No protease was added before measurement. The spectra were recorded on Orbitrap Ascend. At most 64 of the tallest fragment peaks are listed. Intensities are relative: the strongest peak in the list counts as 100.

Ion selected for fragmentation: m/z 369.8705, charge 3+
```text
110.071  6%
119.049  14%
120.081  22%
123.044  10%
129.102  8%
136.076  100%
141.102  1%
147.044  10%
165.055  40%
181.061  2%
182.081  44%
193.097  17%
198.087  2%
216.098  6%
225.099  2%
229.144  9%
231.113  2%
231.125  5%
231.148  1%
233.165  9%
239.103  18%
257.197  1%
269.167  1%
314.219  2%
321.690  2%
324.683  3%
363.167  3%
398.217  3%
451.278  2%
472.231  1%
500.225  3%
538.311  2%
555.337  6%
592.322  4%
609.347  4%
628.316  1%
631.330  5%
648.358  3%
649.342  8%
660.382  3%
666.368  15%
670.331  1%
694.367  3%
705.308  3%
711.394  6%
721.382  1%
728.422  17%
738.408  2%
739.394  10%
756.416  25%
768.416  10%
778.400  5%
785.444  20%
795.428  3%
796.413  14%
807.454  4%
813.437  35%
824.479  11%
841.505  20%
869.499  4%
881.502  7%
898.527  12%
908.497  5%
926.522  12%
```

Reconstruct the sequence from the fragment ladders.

The precursor at m/z 369.8705 with charge 3+ has a neutral mass of 1106.590 Da.

b ladder, starting at 1.007 for a proton, read from the N-terminus:
b2 257.197: +256.190 = possibly K + K
b? 609.347: +352.150 = a gap of unknown composition
b? 756.416: +147.069 = F
b? 869.499: +113.083 = L/I
b? 926.522: +57.023 = G
Spacing between the final b ion and MH+ minus water: 163.06 = Y

Sequence with mass gaps: (256.190 Da)(352.150 Da)FLGY. Leu and Ile weigh the same, so both are written L.

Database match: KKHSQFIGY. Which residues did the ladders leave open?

Gap 256.190 -> KK (256.190)
Gap 352.150 -> HSQ (352.150)
Calculated mass 1106.587 Da; observed 1106.590 Da.

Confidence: very high
Identified fragments:
| m/z | ion |
|---|---|
| 182.081 | y1 |
| 239.103 | y2 |
| 257.197 | b2 |
| 129.102 | b2^2 |
| 609.347 | b5 |
| 756.416 | b6 |
| 869.499 | b7 |
| 926.522 | b8 |
| 592.322 | b5-NH3 |
| 738.408 | b6-H2O |
| 739.394 | b6-NH3 |
| 728.422 | a6 |
| 841.505 | a7 |
| 898.527 | a8 |
| 198.087 | SQ-H2O internal |
| 216.098 | SQ internal |
| 225.099 | HS internal |
| 363.167 | SQF internal |
| 500.225 | HSQF internal |
| 110.071 | immonium H |
| 120.081 | immonium F |
| 136.076 | immonium Y |